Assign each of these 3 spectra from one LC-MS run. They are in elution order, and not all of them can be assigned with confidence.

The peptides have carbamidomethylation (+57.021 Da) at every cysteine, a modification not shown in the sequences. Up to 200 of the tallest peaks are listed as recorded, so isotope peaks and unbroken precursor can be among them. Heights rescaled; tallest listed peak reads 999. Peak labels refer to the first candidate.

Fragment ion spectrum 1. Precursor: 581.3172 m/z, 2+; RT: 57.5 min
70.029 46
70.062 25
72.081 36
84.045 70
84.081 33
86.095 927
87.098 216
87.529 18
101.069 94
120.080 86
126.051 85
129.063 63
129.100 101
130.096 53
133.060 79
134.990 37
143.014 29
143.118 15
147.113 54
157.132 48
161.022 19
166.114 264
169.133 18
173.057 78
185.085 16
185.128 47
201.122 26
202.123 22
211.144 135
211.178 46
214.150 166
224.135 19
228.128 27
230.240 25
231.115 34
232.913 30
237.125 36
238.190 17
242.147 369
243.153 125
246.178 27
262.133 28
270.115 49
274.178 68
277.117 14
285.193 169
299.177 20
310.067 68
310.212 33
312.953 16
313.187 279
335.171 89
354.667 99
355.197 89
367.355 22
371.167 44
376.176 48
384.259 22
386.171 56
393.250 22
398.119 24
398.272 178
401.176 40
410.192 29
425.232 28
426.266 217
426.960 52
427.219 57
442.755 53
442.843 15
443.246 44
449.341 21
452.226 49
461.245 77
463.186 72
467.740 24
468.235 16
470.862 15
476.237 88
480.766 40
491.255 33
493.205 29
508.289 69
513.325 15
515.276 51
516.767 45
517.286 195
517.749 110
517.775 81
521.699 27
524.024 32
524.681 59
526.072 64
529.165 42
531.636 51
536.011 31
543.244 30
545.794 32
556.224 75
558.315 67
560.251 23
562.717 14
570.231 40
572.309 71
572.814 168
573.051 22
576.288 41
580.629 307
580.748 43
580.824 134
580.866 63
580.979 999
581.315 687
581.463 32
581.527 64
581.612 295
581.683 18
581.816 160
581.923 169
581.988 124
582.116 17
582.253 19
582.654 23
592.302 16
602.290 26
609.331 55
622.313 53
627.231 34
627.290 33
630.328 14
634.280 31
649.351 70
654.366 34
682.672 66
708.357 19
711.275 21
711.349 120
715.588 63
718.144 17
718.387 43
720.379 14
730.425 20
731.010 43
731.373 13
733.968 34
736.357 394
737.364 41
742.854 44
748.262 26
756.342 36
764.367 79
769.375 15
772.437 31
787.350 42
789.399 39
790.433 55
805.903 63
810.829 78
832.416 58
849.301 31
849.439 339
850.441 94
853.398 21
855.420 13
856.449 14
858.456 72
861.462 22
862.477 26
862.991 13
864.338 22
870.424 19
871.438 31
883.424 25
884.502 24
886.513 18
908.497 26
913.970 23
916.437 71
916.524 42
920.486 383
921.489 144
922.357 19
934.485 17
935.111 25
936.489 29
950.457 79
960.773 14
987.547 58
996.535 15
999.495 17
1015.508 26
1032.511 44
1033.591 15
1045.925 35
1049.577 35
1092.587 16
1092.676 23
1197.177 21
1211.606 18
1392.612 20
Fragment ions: 86.095 L/I immonium | 581.315 p^2+ | 736.357 y6 | 920.486 y8 | 242.147 b3 | 849.439 y7 | 313.187 b4 | 426.266 b5 | 87.098 L/I immonium iso1 | 517.286 y9^2+ | 398.272 a5 | 572.814 p-NH3^2+ | 214.150 a3 | 921.489 y8 iso1 | 243.153 b3 iso1 | 129.100 y1-H2O | 101.069 a2 | 850.441 y7 iso1 | 120.080 F immonium | 572.309 p-H2O^2+ | 916.437 b9 | 508.289 y9-H2O^2+ | 129.063 b2 | 832.416 y7-NH3 | 147.113 y1 | 622.313 y5 | 452.226 y8-NH3^2+ | 157.132 int(IA-CO) | 185.128 int(IA) | 737.364 y6 iso1 | 72.081 V immonium | 84.081 K-NH3 immonium | 545.794 y10^2+ | 246.178 y2 | 1015.508 b10 | 393.250 y3 | 224.135 b3-H2O | 769.375 b8
Top hit: AGIALNS(fo)NFVK, 65%

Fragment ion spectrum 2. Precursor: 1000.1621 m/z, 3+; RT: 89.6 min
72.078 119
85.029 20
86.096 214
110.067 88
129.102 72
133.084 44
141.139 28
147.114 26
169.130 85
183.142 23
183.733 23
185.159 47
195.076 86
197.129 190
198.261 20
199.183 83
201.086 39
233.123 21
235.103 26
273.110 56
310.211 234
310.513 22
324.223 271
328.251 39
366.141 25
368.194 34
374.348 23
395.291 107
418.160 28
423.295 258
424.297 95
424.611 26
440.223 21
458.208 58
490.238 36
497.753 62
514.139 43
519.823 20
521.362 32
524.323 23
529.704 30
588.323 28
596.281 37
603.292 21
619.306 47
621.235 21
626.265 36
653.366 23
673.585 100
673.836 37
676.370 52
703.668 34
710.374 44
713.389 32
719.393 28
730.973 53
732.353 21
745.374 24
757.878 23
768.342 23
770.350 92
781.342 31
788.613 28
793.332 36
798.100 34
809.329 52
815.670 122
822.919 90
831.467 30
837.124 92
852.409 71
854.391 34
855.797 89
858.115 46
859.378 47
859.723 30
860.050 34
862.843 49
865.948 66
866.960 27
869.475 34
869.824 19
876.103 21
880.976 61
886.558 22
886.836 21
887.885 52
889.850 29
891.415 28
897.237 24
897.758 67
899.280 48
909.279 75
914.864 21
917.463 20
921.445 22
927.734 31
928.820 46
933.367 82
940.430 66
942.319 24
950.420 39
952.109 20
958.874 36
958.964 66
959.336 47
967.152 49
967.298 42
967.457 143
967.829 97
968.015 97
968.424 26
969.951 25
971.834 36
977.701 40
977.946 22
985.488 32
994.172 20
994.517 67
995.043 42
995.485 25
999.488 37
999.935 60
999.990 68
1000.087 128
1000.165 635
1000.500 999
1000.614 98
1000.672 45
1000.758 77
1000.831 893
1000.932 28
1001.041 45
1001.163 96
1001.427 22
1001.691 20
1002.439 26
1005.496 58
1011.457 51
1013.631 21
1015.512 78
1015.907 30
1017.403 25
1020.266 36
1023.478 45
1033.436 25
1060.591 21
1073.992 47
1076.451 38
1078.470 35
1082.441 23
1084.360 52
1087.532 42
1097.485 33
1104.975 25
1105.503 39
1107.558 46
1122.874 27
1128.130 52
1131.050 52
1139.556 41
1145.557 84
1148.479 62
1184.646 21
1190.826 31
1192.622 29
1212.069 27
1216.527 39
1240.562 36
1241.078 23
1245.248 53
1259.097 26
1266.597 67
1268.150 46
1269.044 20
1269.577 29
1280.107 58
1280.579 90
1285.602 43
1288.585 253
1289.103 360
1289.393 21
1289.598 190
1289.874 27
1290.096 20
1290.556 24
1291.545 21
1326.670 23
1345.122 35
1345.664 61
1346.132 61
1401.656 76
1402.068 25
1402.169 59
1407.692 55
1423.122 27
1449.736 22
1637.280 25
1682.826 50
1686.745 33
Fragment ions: 423.295 b4 | 1288.585 y25^2+ | 310.211 b3 | 86.096 L/I immonium | 197.129 b2 | 72.078 V immonium | 424.297 b4 iso1 | 169.130 a2 | 1401.656 y27^2+ | 129.102 y1-H2O | 940.430 y8 | 1402.169 y27^2+ iso1 | 1011.457 y9 | 1023.478 y20^2+ | 710.374 y6 | 1345.122 y26^2+ | 368.194 int(PGNV) | 781.342 y15^2+ | 147.114 y1 | 1104.975 y21^2+ | 1290.556 y12 | 994.172 p-H2O^3+
Top hit: VPILPGNVYAINDALSAEGAADDYETGLK with a sodium ion in place of a proton (+21.982 Da) (unlocalised), 40%

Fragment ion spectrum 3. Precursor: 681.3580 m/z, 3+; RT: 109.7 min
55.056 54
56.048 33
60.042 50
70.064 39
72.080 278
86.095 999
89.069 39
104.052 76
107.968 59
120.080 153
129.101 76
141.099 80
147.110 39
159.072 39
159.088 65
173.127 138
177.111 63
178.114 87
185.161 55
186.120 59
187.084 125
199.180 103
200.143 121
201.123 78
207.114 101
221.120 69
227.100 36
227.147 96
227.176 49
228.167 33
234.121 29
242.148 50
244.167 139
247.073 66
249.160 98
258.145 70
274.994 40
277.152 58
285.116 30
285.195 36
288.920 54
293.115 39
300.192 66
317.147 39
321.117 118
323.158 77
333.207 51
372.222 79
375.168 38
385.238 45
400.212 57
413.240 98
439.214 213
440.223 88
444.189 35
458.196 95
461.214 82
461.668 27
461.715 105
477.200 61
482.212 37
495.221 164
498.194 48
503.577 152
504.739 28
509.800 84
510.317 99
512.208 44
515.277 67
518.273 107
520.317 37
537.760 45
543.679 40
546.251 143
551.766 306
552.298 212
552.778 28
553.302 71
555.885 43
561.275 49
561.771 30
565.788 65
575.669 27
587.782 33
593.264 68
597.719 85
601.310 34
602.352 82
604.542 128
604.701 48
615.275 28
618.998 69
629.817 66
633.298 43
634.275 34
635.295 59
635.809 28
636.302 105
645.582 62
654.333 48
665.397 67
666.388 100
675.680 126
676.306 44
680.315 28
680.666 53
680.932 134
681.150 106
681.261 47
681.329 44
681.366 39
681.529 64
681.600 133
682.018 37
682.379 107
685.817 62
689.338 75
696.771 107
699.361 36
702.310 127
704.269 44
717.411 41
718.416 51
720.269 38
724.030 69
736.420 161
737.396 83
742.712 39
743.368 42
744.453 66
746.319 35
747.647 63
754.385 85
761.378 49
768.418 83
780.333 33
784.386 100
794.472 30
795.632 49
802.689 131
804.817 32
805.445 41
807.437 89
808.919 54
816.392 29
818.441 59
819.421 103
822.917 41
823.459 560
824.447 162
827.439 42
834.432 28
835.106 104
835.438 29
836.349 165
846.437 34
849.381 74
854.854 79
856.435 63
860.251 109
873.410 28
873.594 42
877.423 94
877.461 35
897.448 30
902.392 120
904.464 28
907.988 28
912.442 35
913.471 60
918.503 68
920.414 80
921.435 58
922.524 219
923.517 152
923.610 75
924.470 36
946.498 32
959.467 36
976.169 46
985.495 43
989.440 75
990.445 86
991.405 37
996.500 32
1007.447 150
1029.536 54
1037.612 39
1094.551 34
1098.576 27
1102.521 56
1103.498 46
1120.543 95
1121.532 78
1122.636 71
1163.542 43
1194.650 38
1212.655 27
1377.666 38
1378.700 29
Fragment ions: nothing assigned
Top hit: not identified

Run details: The sample was taken from Morus alba. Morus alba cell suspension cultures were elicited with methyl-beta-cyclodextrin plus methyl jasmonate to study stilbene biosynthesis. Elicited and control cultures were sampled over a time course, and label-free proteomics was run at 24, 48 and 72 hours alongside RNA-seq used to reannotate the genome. The peptides result from digestion with trypsin. The instrument was 6550 iFunnel Q-TOF LC/MS, and the fragmentation method was CID.